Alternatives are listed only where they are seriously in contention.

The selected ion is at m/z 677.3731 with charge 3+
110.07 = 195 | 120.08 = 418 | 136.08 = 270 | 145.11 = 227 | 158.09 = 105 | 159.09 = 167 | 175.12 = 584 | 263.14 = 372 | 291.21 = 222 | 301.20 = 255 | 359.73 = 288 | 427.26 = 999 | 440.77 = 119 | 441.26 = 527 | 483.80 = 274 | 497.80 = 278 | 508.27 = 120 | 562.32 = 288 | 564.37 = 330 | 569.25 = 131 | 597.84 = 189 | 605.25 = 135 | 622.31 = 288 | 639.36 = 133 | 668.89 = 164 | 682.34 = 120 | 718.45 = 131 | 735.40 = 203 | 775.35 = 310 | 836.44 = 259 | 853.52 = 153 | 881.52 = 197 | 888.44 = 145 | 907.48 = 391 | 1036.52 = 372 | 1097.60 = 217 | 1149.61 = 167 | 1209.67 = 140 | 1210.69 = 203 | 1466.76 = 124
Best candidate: [+144.1021]-FK[+144.1021]PGYLEATLNWFR - near certain
Chemical formula: C93[13C]6H144N22[15N]2O22
Monoisotopic mass: 2029.1029 Da
Error: -2.7 ppm
Bond coverage: 10 of 13
Species: Mus musculus
Order not shown by the fragments: F1-K2, P3-G4, W12-F13
Fragment annotation: 120.08 -> immonium F, 136.08 -> immonium Y, 145.11 -> whole tag, 158.09 -> y1-NH3, 159.09 -> immonium W, 175.12 -> y1, 359.73 -> b4++, 441.26 -> b5++, 497.80 -> b6++, 508.27 -> y3, 562.32 -> b7++, 564.37 -> b2, 597.84 -> b8++, 622.31 -> y4, 639.36 -> b9-H2O++, 718.45 -> b4, 735.40 -> y5, 836.44 -> y6, 853.52 -> a5, 881.52 -> b5, 907.48 -> y7, 1036.52 -> y8, 1149.61 -> y9, 1466.76 -> y12

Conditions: The biological material was derived from Mus musculus. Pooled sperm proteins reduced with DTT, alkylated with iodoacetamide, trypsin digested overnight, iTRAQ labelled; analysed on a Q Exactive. Sample details: material: sperm; itraq mix: Cmtm4 knockout and wild type. The digesting enzyme was trypsin. Analysis was carried out on Q Exactive.